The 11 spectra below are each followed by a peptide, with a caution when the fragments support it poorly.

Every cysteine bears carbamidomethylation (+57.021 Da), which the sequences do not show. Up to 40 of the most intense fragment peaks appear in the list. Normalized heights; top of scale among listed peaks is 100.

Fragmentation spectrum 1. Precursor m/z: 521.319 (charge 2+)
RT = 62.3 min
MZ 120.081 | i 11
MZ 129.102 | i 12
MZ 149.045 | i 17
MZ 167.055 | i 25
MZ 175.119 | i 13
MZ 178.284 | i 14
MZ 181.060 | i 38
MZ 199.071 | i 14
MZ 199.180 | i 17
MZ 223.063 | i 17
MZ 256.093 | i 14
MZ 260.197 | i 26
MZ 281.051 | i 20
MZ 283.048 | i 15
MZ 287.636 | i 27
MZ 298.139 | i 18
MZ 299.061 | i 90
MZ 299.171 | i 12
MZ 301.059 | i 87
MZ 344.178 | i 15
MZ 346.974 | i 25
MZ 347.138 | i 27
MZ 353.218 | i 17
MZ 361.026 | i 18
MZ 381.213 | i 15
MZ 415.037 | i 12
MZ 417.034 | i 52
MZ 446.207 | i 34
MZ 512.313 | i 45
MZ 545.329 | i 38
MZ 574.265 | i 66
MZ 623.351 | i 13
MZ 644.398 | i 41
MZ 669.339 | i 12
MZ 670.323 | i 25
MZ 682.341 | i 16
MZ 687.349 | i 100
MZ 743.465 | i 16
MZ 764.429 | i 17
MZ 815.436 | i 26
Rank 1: QGLVVGIDLK
Confidence in the match: probable, 90%
Peak labels: 129.10 is y1-H2O; 260.20 is y2; 299.17 is b3; 381.21 is b4-NH3; 512.31 is parent-H2O++; 545.33 is y5; 644.40 is y6; 743.47 is y7; 764.43 is b8-H2O

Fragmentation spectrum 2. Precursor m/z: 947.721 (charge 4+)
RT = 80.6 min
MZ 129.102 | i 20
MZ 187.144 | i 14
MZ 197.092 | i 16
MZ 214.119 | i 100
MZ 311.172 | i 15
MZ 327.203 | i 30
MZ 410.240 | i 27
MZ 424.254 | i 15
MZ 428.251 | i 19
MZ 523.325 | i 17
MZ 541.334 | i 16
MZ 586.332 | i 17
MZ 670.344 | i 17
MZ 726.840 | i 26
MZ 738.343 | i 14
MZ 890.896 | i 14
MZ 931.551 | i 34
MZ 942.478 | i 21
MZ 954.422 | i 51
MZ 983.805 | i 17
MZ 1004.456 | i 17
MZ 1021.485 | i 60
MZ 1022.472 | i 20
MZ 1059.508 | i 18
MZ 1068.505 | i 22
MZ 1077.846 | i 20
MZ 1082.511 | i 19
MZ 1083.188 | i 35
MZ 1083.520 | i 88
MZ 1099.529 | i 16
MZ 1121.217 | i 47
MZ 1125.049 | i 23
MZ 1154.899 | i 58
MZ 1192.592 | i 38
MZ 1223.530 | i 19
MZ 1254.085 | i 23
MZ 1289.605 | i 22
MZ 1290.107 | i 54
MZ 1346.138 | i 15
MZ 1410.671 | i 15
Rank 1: VNLTLADLEQLAGSDLKVPNEDTKSDGPETTTQCK
Confidence in the match: probable, 90%
Peak labels: 129.10 is y1-H2O; 197.09 is b2-NH3; 214.12 is b2; 311.17 is internal VPN; 327.20 is b3; 410.24 is b4-H2O; 428.25 is b4; 523.33 is b5-H2O; 541.33 is b5; 726.84 is y13++; 738.34 is y6; 954.42 is y17++; 1059.51 is y29+++; 1083.19 is y30+++; 1083.52 is y30+++ isotope; 1223.53 is y11; 1254.09 is y23++; 1289.61 is y24++; 1290.11 is y24++ isotope; 1346.14 is y25++

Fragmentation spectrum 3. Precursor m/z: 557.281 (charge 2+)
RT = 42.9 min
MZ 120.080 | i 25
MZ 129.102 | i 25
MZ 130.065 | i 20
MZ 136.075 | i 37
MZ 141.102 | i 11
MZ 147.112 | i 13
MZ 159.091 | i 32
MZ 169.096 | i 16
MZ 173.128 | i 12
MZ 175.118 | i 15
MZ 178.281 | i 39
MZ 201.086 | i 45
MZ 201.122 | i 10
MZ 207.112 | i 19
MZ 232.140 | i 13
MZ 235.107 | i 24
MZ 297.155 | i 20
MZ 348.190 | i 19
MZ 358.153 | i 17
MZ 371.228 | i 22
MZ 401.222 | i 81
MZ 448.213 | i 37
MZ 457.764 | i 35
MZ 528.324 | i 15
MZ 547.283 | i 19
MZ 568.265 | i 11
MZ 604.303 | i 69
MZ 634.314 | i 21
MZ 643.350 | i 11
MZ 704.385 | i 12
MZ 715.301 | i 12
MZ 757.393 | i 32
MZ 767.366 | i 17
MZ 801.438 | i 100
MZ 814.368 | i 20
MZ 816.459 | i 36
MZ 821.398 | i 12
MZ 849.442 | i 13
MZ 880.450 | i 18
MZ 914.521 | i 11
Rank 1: YTQDLGAFAK
Confidence in the match: uncertain, 60%
Peak labels: 120.08 is imm. F; 129.10 is y1-H2O; 136.08 is imm. Y; 147.11 is y1; 201.12 is y2-NH3; 348.19 is y3-NH3; 849.44 is y8

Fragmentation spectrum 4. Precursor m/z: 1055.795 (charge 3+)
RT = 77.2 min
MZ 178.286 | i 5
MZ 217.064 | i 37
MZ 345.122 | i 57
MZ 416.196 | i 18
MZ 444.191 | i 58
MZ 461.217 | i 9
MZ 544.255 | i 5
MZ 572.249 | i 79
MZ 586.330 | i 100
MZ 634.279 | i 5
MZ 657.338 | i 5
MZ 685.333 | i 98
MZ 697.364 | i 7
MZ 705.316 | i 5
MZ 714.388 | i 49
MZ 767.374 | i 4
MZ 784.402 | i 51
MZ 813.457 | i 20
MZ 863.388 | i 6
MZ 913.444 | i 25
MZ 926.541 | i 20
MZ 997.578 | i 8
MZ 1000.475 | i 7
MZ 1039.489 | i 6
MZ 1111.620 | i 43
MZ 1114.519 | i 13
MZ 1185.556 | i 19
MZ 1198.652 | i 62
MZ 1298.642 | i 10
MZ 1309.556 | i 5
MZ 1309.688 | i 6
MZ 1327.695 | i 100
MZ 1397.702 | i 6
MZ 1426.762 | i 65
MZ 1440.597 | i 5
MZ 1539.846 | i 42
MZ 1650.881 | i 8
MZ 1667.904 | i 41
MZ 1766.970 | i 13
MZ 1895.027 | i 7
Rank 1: GSDELFSTCVTNGPFIMSSNSASAANGNDSK
Confidence in the match: uncertain, 60%
Peak labels: 634.28 is y6; 705.32 is y7; 863.39 is y9; 1309.56 is y14; 1440.60 is y15

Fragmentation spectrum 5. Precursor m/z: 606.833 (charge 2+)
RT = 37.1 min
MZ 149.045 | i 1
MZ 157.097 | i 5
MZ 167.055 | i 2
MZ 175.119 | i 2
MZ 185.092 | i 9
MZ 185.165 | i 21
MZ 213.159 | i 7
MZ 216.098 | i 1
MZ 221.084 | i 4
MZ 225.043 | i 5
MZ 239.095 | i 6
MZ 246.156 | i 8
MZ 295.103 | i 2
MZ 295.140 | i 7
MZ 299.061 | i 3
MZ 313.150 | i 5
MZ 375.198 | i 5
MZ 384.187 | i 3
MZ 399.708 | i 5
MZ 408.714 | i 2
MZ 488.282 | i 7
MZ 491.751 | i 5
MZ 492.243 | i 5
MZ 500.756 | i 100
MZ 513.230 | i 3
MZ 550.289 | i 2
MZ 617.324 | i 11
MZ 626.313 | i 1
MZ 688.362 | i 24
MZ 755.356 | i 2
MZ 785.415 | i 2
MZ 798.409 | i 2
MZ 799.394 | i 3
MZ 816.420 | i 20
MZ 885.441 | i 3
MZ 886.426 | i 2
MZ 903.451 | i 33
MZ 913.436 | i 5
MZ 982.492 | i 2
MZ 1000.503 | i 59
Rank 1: LVPSQAEIEAR
Confidence in the match: secure, 99%
Peak labels: 157.10 is internal PS-CO; 175.12 is y1; 185.09 is internal PS; 185.17 is a2; 213.16 is b2; 216.10 is internal SQ; 246.16 is y2; 295.14 is internal PSQ-H2O; 313.15 is internal PSQ; 375.20 is y3; 384.19 is internal PSQA; 399.71 is y7-H2O++; 408.71 is y7++; 488.28 is y4; 491.75 is y9-H2O++; 492.24 is y9-NH3++; 500.76 is y9++; 513.23 is internal PSQAE; 550.29 is y10++; 617.32 is y5; 626.31 is internal PSQAEI; 688.36 is y6; 798.41 is y7-H2O; 799.39 is y7-NH3; 816.42 is y7; 885.44 is y8-H2O; 886.43 is y8-NH3; 903.45 is y8; 982.49 is y9-H2O; 1000.50 is y9

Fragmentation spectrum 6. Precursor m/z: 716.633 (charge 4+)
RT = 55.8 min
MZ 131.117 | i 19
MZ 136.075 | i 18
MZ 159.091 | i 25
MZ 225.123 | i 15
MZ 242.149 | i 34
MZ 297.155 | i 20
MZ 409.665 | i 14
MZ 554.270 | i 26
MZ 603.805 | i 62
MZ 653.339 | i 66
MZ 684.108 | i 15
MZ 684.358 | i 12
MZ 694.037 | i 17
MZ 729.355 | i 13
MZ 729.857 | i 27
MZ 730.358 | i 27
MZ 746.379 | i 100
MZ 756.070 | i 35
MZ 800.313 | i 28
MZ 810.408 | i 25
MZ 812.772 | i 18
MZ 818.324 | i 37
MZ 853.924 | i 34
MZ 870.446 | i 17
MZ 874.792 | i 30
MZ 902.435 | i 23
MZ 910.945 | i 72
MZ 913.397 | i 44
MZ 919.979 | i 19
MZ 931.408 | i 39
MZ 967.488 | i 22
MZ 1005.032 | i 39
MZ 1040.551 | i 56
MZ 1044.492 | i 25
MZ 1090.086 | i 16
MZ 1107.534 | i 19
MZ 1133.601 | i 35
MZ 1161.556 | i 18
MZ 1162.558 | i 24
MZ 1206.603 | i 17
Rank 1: LQGEGLSVAGIVCHVGKAEDREQLVAK
Confidence in the match: probable, 90%
Peak labels: 225.12 is b2-NH3; 242.15 is b2; 694.04 is y19+++; 756.07 is y21+++; 812.77 is y23+++; 870.45 is y15++; 874.79 is y25+++; 919.98 is y16++; 1005.03 is y18++; 1040.55 is y19++; 1090.09 is y20++; 1133.60 is y21++

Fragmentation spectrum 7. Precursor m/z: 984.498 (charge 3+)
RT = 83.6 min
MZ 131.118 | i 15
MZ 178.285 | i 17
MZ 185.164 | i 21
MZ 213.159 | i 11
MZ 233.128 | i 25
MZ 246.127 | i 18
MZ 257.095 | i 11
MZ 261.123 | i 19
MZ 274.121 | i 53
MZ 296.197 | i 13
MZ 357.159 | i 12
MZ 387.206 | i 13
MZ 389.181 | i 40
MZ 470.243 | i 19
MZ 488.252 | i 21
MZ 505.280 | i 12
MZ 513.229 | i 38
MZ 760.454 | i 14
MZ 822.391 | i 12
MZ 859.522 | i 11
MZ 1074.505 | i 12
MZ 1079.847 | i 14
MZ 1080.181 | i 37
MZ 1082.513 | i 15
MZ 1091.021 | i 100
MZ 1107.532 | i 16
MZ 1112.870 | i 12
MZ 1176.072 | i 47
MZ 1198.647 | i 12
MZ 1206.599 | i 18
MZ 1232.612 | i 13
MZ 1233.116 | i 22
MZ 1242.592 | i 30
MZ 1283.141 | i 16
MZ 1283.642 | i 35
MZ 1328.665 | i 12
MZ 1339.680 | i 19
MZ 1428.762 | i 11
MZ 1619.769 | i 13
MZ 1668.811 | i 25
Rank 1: LCLTLGIPQATDPDKTYELTTDNMLK
Confidence in the match: probable, 90%
Peak labels: 246.13 is a2; 274.12 is b2; 387.21 is b3; 470.24 is b4-H2O; 488.25 is b4; 505.28 is y4; 513.23 is internal PQATD; 822.39 is y7; 1082.51 is y19-NH3++; 1091.02 is y19++; 1176.07 is y21++; 1232.61 is y22++; 1233.12 is y22++ isotope; 1283.14 is y23++; 1283.64 is y23++ isotope; 1339.68 is y24++; 1668.81 is y14

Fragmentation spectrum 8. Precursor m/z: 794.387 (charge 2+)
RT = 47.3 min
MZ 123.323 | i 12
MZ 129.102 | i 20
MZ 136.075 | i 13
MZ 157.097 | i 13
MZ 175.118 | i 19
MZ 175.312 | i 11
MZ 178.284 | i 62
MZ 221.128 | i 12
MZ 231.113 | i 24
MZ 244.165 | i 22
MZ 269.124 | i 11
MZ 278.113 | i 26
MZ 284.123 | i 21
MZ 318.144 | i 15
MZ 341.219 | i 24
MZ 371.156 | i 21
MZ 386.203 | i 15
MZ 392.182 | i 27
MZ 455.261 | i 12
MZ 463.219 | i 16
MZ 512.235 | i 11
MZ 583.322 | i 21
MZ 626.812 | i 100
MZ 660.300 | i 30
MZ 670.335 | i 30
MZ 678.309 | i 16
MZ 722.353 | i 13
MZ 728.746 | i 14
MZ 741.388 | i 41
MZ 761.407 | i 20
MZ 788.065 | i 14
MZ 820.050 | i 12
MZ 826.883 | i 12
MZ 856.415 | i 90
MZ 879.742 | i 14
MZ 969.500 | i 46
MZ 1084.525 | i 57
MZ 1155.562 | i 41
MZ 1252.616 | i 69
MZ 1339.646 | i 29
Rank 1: FTSPADLDASGAGPGPK
Confidence in the match: secure, 98%
Peak labels: 129.10 is y1-H2O; 221.13 is a2; 231.11 is b2-H2O; 244.17 is y2; 284.12 is internal PAD; 318.14 is b3-H2O; 371.16 is internal SPAD; 455.26 is y5; 512.24 is internal PADLD; 583.32 is y7; 626.81 is y14++; 741.39 is y9; 856.42 is y10; 969.50 is y11; 1084.53 is y12; 1155.56 is y13; 1252.62 is y14; 1339.65 is y15

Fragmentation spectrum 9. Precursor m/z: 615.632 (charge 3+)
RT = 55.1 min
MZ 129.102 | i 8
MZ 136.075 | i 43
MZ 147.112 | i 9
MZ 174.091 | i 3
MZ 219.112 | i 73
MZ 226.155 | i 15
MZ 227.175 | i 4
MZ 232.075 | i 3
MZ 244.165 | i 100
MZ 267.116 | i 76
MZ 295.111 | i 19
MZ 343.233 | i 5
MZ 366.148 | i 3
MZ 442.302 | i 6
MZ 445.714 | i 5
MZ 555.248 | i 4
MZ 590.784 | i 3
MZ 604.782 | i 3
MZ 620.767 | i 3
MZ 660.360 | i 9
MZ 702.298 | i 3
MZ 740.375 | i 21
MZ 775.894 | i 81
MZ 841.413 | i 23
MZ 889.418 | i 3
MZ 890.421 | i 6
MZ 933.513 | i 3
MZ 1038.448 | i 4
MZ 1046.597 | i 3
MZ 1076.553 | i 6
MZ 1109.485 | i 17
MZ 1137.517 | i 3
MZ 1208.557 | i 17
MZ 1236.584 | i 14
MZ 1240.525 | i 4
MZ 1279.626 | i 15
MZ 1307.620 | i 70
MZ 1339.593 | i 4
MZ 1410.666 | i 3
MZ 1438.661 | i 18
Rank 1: YMACCLLYRGDVVPK
Confidence in the match: secure, 99%
Peak labels: 129.10 is y1-H2O; 136.08 is imm. Y; 147.11 is y1; 226.16 is y2-H2O; 227.18 is internal LL; 232.08 is internal AC; 244.17 is y2; 267.12 is a2; 295.11 is b2; 343.23 is y3; 366.15 is b3; 442.30 is y4; 660.36 is y11++; 702.30 is b11++; 740.38 is y12++; 775.89 is y13++; 841.41 is y14++; 933.51 is y8; 1046.60 is y9

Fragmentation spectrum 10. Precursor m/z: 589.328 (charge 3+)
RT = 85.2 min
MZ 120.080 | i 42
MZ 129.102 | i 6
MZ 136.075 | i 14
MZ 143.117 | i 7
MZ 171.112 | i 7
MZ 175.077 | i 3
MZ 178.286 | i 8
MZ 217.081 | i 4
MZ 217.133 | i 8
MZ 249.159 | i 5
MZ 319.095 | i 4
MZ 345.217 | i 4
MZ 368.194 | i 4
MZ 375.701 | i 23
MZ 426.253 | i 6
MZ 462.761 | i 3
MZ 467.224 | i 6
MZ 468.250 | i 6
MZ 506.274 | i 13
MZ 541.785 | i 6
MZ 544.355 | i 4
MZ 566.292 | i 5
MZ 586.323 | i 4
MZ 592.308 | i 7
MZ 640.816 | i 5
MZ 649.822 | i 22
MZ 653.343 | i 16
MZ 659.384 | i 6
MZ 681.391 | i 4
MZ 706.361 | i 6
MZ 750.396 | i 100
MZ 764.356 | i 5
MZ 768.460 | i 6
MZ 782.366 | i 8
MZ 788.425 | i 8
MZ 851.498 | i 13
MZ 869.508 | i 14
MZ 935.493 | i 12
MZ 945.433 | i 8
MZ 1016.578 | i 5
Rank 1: VALKLDQTFPFSLMR
Confidence in the match: probable, 90%
Peak labels: 120.08 is imm. F; 143.12 is a2; 171.11 is b2; 375.70 is y6++; 426.25 is b8-H2O++; 506.27 is y4; 653.34 is y5; 750.40 is y6; 768.46 is b7; 851.50 is b8-H2O; 869.51 is b8; 1016.58 is b9

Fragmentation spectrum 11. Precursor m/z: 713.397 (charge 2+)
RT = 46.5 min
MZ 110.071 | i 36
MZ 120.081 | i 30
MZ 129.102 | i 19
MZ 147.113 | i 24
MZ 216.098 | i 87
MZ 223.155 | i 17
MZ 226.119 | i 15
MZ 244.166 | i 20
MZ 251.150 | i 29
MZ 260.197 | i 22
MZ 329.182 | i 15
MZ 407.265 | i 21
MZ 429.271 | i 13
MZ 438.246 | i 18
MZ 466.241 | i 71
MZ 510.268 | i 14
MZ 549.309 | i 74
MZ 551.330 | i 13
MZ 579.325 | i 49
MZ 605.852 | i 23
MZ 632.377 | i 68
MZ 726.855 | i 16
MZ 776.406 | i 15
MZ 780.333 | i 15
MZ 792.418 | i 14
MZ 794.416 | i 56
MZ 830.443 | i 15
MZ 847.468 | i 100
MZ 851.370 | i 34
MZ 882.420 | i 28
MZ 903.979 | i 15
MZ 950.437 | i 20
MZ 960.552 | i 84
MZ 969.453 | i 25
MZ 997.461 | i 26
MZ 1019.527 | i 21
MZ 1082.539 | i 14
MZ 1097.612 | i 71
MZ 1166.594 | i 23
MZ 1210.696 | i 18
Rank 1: SQIHISQPQFLK
Confidence in the match: secure, 99%
Peak labels: 110.07 is imm. H; 120.08 is imm. F; 129.10 is y1-H2O; 147.11 is y1; 216.10 is b2; 223.16 is internal IH-CO; 226.12 is internal QP; 251.15 is internal IH; 260.20 is y2; 329.18 is b3; 407.27 is y3; 438.25 is a4; 466.24 is b4; 510.27 is b9++; 549.31 is y9++; 551.33 is a5; 579.33 is b5; 605.85 is y10++; 632.38 is y5; 776.41 is b7-H2O; 794.42 is b7; 830.44 is y7-NH3; 847.47 is y7; 960.55 is y8; 1019.53 is b9; 1097.61 is y9; 1166.59 is b10; 1210.70 is y10

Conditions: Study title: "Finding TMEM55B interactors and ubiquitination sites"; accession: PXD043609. This sample is of Homo sapiens origin. Sample details: strain: U2OS; material: cells; genotype: overexpression of TMEM55B-GFP; extract: GFP immunoprecipitation, gel bands. Digestion was done with trypsin. The spectra come from Orbitrap Fusion Lumos, and fragmentation was by HCD.